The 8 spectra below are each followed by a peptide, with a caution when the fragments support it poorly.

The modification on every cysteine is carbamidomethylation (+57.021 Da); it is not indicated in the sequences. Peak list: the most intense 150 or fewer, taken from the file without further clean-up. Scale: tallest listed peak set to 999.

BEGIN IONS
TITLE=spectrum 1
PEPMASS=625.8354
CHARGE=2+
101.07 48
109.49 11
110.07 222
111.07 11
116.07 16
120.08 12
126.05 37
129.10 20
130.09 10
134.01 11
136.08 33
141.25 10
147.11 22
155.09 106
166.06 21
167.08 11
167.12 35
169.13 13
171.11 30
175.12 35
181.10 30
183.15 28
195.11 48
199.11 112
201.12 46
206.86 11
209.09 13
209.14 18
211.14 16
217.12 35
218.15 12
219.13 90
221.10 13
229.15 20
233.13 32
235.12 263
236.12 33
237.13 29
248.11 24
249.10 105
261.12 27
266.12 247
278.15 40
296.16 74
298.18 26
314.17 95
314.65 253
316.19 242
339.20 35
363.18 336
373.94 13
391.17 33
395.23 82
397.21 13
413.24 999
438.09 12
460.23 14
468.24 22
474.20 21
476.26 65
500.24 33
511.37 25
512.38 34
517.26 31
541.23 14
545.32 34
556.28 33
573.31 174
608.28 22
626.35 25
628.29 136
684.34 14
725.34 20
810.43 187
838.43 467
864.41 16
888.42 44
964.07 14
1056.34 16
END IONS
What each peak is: no ion series assigned
Potential peptides: no peptide assigned
Measured neutral mass: 1249.656 Da

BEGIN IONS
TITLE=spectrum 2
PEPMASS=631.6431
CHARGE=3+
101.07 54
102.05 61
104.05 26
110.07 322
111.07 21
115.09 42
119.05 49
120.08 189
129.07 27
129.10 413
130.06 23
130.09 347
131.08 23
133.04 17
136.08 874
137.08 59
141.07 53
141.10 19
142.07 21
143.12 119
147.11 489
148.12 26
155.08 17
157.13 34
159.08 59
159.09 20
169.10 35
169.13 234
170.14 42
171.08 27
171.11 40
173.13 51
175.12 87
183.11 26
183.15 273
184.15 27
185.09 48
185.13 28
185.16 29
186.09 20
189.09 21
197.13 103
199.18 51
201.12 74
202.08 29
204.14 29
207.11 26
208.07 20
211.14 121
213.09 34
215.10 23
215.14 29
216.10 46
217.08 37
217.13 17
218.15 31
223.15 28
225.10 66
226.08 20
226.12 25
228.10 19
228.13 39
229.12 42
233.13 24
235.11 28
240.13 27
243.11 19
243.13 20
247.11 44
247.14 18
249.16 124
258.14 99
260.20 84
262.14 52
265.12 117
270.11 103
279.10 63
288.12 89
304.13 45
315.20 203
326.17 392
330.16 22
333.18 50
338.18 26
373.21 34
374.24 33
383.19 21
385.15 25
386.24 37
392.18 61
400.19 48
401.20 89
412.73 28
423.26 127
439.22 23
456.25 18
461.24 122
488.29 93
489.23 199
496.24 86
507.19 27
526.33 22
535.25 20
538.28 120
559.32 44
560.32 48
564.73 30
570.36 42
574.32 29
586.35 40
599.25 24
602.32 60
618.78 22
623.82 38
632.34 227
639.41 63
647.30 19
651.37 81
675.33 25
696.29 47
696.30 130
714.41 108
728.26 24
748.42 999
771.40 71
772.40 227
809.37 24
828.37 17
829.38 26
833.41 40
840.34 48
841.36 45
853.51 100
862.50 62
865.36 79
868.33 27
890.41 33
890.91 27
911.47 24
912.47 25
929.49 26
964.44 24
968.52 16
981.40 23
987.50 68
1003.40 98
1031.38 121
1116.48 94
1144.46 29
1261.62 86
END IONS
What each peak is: no ion series assigned
Potential peptides: not identified
Measured neutral mass: 1891.907 Da

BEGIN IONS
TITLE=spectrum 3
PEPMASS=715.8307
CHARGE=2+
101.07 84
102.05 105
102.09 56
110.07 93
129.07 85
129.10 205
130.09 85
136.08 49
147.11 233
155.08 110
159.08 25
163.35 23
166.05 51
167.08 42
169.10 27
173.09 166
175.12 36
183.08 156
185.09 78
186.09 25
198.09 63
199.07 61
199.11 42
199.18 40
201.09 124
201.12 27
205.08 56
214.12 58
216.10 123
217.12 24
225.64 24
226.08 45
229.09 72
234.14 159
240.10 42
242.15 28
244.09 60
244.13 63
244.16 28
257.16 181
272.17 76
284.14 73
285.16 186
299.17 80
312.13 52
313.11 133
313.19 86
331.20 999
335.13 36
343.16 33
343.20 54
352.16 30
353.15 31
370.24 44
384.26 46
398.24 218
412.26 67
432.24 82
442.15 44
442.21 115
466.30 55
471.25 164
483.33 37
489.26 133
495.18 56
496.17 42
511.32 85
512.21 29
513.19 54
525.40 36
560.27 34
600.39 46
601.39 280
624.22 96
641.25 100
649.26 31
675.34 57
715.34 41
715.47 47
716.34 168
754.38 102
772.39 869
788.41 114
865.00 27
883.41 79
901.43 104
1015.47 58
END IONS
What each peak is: no ion series assigned
Potential peptides: no peptide assigned
Measured neutral mass: 1429.647 Da

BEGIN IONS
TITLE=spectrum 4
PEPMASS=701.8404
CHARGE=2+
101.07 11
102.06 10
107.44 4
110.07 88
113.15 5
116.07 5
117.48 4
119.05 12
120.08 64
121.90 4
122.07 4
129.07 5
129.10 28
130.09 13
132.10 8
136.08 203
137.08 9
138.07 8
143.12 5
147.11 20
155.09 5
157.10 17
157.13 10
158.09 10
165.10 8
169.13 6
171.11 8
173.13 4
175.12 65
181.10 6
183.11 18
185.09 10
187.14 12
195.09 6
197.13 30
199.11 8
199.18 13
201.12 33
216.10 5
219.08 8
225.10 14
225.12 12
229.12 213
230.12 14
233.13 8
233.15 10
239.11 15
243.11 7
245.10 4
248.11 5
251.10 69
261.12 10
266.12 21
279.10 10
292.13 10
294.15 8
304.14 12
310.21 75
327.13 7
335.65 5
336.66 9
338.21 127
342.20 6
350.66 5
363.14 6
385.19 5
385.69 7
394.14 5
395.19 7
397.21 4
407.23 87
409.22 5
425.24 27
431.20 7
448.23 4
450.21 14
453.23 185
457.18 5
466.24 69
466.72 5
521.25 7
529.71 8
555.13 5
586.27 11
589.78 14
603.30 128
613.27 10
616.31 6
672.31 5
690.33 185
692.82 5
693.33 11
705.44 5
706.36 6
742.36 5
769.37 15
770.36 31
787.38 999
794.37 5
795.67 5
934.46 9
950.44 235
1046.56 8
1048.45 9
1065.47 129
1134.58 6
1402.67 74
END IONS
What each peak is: no ion series assigned
Potential peptides: no reliable match
Measured neutral mass: 1401.666 Da

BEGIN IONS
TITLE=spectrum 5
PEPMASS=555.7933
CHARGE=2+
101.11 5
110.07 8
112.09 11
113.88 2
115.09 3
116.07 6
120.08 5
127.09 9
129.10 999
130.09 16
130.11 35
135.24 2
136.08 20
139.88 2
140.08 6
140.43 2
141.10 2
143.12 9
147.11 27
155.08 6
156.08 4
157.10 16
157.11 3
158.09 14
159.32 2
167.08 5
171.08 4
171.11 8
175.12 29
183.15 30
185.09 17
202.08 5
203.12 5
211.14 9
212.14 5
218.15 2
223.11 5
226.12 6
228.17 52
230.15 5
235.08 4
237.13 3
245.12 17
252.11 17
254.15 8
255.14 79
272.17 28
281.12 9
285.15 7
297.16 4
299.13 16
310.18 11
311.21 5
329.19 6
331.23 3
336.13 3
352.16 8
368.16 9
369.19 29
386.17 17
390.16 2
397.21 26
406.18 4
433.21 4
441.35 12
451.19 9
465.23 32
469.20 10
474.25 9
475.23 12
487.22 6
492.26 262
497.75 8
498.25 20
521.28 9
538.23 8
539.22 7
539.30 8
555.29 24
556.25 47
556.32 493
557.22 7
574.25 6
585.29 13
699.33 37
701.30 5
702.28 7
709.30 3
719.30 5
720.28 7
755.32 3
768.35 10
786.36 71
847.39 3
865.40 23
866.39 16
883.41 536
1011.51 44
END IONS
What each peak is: [(147.11, "y1"), (310.18, "y2"), (397.21, "y3"), (498.25, "y4"), (585.29, "y5"), (699.33, "y6"), (786.36, "y7"), (883.41, "y8"), (1011.51, "y9"), (228.17, "b2"), (129.10, "y1-H2O"), (130.09, "y1-NH3"), (768.35, "y7-H2O"), (865.40, "y8-H2O"), (866.39, "y8-NH3"), (433.21, "y8-H2O++"), (497.75, "y9-NH3++"), (211.14, "b2-NH3"), (281.12, "internal PSN-H2O"), (299.13, "internal PSN"), (386.17, "internal PSNS"), (390.16, "internal SNST"), (487.22, "internal PSNST"), (574.25, "internal PSNSTS"), (101.11, "imm(K)"), (136.08, "imm(Y)"), (130.11, "y1-H2O iso1")]
Potential peptides:
1) VKPSNSTSYK [0.99]
Theoretical neutral mass: 1109.5717 Da
Precursor error: +0.3 ppm
Measured neutral mass: 1109.572 Da

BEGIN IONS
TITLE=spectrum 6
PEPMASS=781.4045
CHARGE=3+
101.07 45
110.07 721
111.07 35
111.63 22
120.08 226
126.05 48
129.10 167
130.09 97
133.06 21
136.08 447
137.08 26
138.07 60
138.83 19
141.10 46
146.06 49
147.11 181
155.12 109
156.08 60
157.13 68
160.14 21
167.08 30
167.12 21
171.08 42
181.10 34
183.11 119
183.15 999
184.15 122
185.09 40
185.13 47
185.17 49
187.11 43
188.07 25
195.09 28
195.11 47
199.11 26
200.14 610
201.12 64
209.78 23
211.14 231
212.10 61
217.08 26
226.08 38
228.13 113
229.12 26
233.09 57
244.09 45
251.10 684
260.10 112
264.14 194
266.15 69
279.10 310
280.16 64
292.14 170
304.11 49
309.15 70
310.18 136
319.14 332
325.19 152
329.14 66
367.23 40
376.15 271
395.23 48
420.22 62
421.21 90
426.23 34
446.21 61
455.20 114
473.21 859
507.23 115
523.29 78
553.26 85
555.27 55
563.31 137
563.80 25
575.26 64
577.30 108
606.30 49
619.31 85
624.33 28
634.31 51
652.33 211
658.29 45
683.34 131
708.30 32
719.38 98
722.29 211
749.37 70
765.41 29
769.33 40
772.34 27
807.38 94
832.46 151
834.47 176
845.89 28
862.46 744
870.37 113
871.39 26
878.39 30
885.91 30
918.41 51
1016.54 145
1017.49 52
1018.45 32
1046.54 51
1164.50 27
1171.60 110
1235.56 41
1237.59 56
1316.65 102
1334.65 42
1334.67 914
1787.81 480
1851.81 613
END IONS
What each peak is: no ion series assigned
Potential peptides: not identified
Measured neutral mass: 2341.192 Da

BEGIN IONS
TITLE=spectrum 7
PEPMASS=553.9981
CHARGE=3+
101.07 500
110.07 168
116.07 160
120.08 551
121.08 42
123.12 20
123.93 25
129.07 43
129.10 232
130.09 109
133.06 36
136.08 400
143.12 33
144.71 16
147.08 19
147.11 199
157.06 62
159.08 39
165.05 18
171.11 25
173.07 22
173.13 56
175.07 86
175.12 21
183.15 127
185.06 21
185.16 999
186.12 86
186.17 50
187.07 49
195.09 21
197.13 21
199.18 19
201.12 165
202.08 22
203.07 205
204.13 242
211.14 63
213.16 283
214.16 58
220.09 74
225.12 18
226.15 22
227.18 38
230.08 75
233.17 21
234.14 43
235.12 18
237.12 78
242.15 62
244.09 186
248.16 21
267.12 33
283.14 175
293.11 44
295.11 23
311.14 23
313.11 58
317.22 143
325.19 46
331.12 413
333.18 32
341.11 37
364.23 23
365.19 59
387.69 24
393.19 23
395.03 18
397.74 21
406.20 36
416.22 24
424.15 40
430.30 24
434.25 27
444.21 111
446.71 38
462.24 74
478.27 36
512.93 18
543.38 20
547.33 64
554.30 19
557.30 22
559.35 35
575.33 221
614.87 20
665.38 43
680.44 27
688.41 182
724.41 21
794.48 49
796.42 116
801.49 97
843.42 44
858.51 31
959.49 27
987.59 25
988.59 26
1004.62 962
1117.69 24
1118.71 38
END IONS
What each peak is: no ion series assigned
Potential peptides: unidentified
Measured neutral mass: 1658.972 Da

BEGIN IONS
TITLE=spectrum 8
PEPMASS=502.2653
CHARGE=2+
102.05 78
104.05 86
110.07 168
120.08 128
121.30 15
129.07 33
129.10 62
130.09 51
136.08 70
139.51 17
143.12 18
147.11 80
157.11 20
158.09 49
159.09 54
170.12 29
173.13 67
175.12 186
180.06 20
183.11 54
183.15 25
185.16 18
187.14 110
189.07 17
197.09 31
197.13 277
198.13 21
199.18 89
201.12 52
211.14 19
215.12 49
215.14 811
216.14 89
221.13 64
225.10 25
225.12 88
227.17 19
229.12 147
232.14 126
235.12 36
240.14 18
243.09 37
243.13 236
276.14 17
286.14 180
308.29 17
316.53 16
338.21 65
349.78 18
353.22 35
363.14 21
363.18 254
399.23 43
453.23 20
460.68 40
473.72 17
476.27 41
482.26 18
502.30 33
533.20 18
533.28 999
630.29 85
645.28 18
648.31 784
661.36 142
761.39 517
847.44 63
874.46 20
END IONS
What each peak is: [(175.12, "y1"), (232.14, "y2"), (363.18, "y3"), (476.27, "y4"), (533.28, "y5"), (648.31, "y6"), (761.39, "y7"), (243.13, "b2"), (157.11, "y1-H2O"), (158.09, "y1-NH3"), (215.12, "y2-NH3"), (630.29, "y6-H2O"), (225.12, "b2-H2O"), (338.21, "b3-H2O"), (453.23, "b4-H2O"), (102.05, "a1"), (215.14, "a2"), (189.07, "internal MG"), (199.18, "internal LL-CO"), (201.12, "internal LD-CO"), (227.17, "internal LL"), (229.12, "internal LD"), (286.14, "internal LDG"), (104.05, "imm(M)"), (216.14, "a2 iso1")]
Potential peptides:
1) ELLDGLMGR [0.99]
Theoretical neutral mass: 1002.5168 Da
Precursor error: -0.8 ppm
Measured neutral mass: 1002.516 Da

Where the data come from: Peptides were produced with trypsin as the protease. Instrument = Q Exactive. The peak lists were processed by MaxQuant, which moves fragments of known charge to their 1+ m/z.